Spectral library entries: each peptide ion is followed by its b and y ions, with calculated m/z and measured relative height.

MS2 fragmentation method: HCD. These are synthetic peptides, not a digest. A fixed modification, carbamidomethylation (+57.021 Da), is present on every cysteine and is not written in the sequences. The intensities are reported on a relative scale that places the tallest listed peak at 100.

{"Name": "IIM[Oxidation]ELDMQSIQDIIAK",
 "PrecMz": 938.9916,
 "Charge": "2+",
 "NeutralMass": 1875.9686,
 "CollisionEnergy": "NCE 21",
 "mass_to_charge": [147.113, 218.150, 227.175, 331.234, 374.211, 444.318, 503.253, 559.345, 616.337, 687.404, 731.364, 800.488, 825.907, 862.405, 882.450, 887.520, 990.463, 1015.578, 1077.495, 1146.619, 1261.646, 1318.638, 1374.730, 1433.665, 1503.772, 1546.749, 1650.808, 1659.833, 1730.870],
 "y": [20, 80, 15, 78, 38, 11, 62, 31, 51, 42, 48, 21, 100, 37, 8, 94, 42, 54, 19, 40, 90, 11, 28, 14, 33, 21, 11, 21, 8],
 "assignment": ["y1", "y2", "b2", "y3", "b3", "y4", "b4", "y5", "b5", "y6", "b6", "y7", "y14 2+", "b7", "y15 2+", "y8", "b8", "y9", "b9", "y10", "y11", "b11", "y12", "b12", "y13", "b13", "y14", "b14", "b15"]}

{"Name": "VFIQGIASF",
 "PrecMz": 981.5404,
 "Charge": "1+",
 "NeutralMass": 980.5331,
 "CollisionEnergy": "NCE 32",
 "mass_to_charge": [166.086, 247.144, 253.118, 324.155, 360.228, 437.239, 488.287, 545.308, 622.320, 658.392, 729.429, 816.461],
 "y": [6, 100, 13, 5, 27, 1, 11, 47, 7, 8, 2, 2],
 "assignment": ["y1", "b2", "y2", "y3", "b3", "y4", "b4", "b5", "y6", "b6", "b7", "b8"]}

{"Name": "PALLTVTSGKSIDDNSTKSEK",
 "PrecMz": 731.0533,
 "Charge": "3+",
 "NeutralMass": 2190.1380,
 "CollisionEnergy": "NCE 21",
 "mass_to_charge": [147.113, 169.097, 282.181, 395.265, 397.206, 612.291, 699.877, 798.889, 848.423, 898.947, 955.489, 1012.031, 1047.550],
 "y": [14, 38, 46, 31, 13, 9, 16, 71, 44, 100, 46, 53, 23],
 "assignment": ["y1", "b2", "b3", "b4", "y7 2+", "y11 2+", "b14 2+", "y15 2+", "y16 2+", "y17 2+", "y18 2+", "y19 2+", "y20 2+"]}

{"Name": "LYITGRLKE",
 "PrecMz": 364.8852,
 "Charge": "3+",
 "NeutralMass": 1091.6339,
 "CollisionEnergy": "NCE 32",
 "mass_to_charge": [148.060, 276.155, 277.155, 352.208, 352.708, 389.239, 408.751, 409.250, 545.341, 602.362, 703.410, 704.409, 816.494, 817.493],
 "y": [5, 4, 5, 5, 1, 1, 3, 1, 1, 21, 100, 32, 11, 4],
 "assignment": ["y1", "y2", "b2", "y6 2+", "b6 2+", "y3", "y7 2+", "b7 2+", "y4", "y5", "y6", "b6", "y7", "b7"]}

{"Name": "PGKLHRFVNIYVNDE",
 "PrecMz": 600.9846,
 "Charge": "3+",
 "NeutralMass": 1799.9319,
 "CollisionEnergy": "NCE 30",
 "mass_to_charge": [148.060, 155.081, 263.087, 283.176, 345.214, 377.130, 396.261, 418.748, 468.282, 476.199, 525.304, 533.319, 581.846, 639.262, 663.378, 689.421, 712.912, 769.933, 827.447, 836.489, 935.557, 1049.600, 1162.684, 1325.748],
 "y": [32, 1, 38, 5, 1, 10, 4, 1, 5, 2, 45, 3, 100, 1, 85, 2, 30, 19, 14, 1, 2, 3, 4, 1],
 "assignment": ["y1", "b2", "y2", "b3", "b6 2+", "y3", "b4", "b7 2+", "b8 2+", "y4", "b9 2+", "b5", "b10 2+", "y5", "b11 2+", "b6", "b12 2+", "b13 2+", "b14 2+", "b7", "b8", "b9", "b10", "b11"]}

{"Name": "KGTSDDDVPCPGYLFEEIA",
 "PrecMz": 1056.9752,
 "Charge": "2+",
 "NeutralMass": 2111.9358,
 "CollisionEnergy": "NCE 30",
 "mass_to_charge": [203.139, 287.171, 332.182, 461.224, 489.230, 538.222, 586.748, 604.257, 608.293, 615.259, 696.790, 719.284, 721.377, 753.332, 818.353, 826.867, 891.388, 915.405, 955.909, 1038.514, 1075.436, 1229.510, 1295.598, 1392.574, 1505.658],
 "y": [10, 1, 3, 1, 4, 2, 2, 4, 2, 17, 30, 15, 1, 18, 100, 7, 7, 4, 5, 18, 52, 10, 9, 11, 6],
 "assignment": ["y2", "b3", "y3", "y4", "b5", "b10 2+", "b11 2+", "b6", "y5", "b12 2+", "b13 2+", "b7", "y6", "b14 2+", "b8", "b15 2+", "b16 2+", "b9", "b17 2+", "y9", "b10", "b12", "y11", "b13", "b14"]}

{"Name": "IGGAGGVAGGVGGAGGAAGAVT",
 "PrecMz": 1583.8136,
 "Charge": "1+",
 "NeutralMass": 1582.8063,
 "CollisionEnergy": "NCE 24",
 "mass_to_charge": [583.320, 697.363, 788.390, 796.431, 853.453, 887.458, 910.474, 944.480, 981.511, 1001.501, 1038.533, 1072.538, 1095.554, 1166.591, 1228.628, 1237.628, 1285.650, 1294.650, 1365.687, 1413.708, 1464.755],
 "y": [4, 3, 28, 28, 10, 5, 9, 13, 39, 37, 12, 34, 10, 35, 6, 53, 17, 12, 40, 16, 100],
 "assignment": ["b8", "b10", "y11", "b11", "b12", "y12", "b13", "y13", "b14", "y14", "b15", "y15", "b16", "b17", "y17", "b18", "y18", "b19", "b20", "y20", "b21"]}

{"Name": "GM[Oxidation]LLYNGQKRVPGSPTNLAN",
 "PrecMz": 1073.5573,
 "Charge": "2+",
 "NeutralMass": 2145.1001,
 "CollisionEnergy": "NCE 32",
 "mass_to_charge": [133.061, 204.098, 205.064, 318.148, 431.225, 431.232, 594.296, 629.325, 759.398, 776.913, 858.445, 858.448, 870.432, 914.987, 915.470, 969.500, 971.529, 972.012, 1007.531, 1125.601, 1177.615, 1253.696, 1276.683, 1381.755, 1438.776, 1517.789, 1552.819, 1715.882, 1715.890],
 "y": [3, 5, 70, 100, 23, 23, 7, 23, 6, 4, 15, 15, 43, 9, 23, 8, 10, 14, 13, 18, 9, 12, 13, 5, 20, 4, 22, 18, 18],
 "assignment": ["y1", "y2", "b2", "b3", "y4", "b4", "b5", "y6", "b14 2+", "y15 2+", "y16 2+", "b16 2+", "y9", "y17 2+", "b17 2+", "y10", "y18 2+", "b18 2+", "b19 2+", "y11", "b10", "y12", "b11", "y13", "y14", "b14", "y15", "y16", "b16"]}

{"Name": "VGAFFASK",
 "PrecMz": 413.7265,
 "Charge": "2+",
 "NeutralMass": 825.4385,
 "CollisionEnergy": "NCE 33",
 "mass_to_charge": [147.113, 157.097, 228.134, 234.145, 305.182, 452.250, 599.319, 670.356, 727.377],
 "y": [54, 42, 14, 27, 29, 23, 24, 26, 100],
 "assignment": ["y1", "b2", "b3", "y2", "y3", "y4", "y5", "y6", "y7"]}

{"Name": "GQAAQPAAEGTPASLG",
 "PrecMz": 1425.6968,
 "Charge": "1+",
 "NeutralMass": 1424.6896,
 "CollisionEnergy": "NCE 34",
 "mass_to_charge": [186.087, 257.124, 276.155, 328.162, 347.193, 444.245, 456.220, 545.293, 553.273, 602.314, 624.310, 695.347, 731.357, 802.394, 824.390, 881.411, 970.484, 982.459],
 "y": [35, 54, 8, 45, 4, 100, 27, 12, 9, 2, 20, 28, 4, 5, 14, 5, 34, 10],
 "assignment": ["b2", "b3", "y3", "b4", "y4", "y5", "b5", "y6", "b6", "y7", "b7", "b8", "y8", "y9", "b9", "b10", "y11", "b11"]}

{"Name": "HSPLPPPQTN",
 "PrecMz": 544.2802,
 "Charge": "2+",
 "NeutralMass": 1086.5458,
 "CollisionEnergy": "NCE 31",
 "mass_to_charge": [133.061, 225.098, 234.108, 266.648, 315.174, 435.235, 459.220, 532.288, 556.273, 653.325, 854.452],
 "y": [58, 63, 42, 37, 49, 100, 18, 19, 37, 56, 34],
 "assignment": ["y1", "b2", "y2", "b5 2+", "b6 2+", "b4", "y4", "b5", "y5", "y6", "b8"]}

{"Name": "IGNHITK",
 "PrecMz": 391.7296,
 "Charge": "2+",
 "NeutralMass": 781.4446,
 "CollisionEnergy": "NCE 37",
 "mass_to_charge": [147.113, 171.113, 248.160, 249.655, 335.188, 361.245, 422.215, 498.303, 535.299, 612.346, 669.368],
 "y": [100, 17, 41, 4, 4, 23, 88, 15, 4, 5, 48],
 "assignment": ["y1", "b2", "y2", "y4 2+", "y6 2+", "y3", "b4", "y4", "b5", "y5", "y6"]}